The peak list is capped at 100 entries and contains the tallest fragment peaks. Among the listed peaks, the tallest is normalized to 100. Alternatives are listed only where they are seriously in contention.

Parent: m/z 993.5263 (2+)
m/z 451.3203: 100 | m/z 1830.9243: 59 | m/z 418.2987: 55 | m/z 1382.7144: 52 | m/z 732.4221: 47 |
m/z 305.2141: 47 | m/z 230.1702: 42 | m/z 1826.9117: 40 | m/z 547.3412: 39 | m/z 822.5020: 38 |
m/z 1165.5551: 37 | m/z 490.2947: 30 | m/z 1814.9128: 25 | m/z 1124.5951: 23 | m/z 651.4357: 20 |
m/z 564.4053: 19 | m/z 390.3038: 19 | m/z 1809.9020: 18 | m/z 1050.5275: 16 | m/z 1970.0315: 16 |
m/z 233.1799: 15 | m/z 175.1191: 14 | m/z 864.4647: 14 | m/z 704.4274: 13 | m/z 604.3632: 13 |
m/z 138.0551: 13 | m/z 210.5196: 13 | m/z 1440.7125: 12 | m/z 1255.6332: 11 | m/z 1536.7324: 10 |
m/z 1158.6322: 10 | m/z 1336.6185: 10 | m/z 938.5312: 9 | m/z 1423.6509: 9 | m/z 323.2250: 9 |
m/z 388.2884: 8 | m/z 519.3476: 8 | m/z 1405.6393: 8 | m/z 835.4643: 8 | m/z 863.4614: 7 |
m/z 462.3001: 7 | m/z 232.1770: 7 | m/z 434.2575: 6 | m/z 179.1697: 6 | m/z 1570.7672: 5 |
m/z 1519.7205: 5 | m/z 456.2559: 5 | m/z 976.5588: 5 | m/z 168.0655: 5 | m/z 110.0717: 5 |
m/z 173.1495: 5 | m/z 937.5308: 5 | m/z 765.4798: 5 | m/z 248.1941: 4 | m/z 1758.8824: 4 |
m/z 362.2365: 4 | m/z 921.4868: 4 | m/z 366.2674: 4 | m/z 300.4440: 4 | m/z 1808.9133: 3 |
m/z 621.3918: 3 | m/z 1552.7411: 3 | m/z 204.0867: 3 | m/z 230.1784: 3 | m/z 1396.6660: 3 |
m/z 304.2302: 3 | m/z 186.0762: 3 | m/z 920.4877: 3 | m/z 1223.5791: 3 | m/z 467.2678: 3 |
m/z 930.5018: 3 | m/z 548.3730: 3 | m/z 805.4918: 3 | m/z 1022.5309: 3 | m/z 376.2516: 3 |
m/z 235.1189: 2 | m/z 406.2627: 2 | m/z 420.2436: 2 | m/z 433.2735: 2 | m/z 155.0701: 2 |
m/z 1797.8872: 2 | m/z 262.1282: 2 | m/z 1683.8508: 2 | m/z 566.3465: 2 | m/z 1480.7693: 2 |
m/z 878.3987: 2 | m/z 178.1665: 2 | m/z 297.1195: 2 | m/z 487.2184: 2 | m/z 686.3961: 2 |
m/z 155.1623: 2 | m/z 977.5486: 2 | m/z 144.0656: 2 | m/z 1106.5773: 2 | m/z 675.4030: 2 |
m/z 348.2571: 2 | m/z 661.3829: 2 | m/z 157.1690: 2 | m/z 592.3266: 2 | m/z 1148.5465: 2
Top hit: [TMTpro]-LEGQMGEDGNSIK[TMTpro]
Certainty: 99%
Alternatives: nothing close
Calculated monoisotopic mass: 1985.0385 Da
Share of listed intensity explained: 39%
Bonds covered: 12 of 12
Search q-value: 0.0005
Protein match: Neural cell adhesion molecule 1 (NCAM1, P13591)
Location: 617-629
Residues the ladder does not order: none
Interpreted peaks: 305.2141 -> whole tag; 390.3038 -> a1; 418.2987 -> b1; 451.3203 -> y1; 519.3476 -> a2; 547.3412 -> b2; 564.4053 -> y2; 604.3632 -> b3; 651.4357 -> y3; 704.4274 -> a4; 732.4221 -> b4; 765.4798 -> y4; 822.5020 -> y5; 835.4643 -> a5; 863.4614 -> b5; 920.4877 -> b6; 937.5308 -> y6

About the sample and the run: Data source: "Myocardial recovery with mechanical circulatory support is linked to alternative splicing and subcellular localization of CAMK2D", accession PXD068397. The sample comes from Homo sapiens. The peptides result from digestion with trypsin. Instrument of acquisition: Q Exactive HF-X. Note that fragments of known charge are reported as if singly charged.